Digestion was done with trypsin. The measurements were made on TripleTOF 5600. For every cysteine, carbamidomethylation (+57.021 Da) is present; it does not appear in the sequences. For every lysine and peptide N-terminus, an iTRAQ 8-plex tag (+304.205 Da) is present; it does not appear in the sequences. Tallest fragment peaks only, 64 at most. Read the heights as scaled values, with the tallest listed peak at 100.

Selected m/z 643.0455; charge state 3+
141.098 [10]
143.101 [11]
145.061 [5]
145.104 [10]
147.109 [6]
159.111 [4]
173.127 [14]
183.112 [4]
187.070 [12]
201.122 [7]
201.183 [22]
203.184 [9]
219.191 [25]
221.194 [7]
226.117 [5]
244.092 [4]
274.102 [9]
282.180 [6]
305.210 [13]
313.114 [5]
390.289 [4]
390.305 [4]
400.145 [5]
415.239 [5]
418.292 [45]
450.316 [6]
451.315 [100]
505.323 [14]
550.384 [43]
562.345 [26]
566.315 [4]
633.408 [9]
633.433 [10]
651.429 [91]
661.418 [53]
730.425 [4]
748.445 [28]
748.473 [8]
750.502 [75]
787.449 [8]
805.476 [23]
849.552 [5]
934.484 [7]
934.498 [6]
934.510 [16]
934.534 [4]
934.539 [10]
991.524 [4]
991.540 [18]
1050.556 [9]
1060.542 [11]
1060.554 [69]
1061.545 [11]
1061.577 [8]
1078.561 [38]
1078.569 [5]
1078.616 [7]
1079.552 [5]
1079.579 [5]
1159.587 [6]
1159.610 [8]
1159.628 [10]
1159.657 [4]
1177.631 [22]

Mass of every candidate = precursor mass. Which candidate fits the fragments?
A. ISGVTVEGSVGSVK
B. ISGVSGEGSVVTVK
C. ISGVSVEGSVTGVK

The answer is B.

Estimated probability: 99%
Explained peaks: 145.06 int SG | 173.13 int VT-CO | 183.11 int VT-H2O | 187.07 int GE | 201.12 int VT | 244.09 int GEG | 274.10 int SGE | 305.21 intact tag | 390.31 a1 | 418.29 b1 | 451.32 y1 | 505.32 b2 | 550.38 y2 | 562.35 b3 | 633.43 y3-H2O | 651.43 y3 | 661.42 b4 | 730.43 b5-H2O | 748.45 b5 | 750.50 y4 | 787.45 b6-H2O | 805.48 b6 | 849.55 y5 | 934.51 b7 | 991.54 b8 | 1060.55 b9-H2O | 1078.57 b9 | 1079.58 b9 iso1 | 1159.63 b10-H2O | 1177.63 b10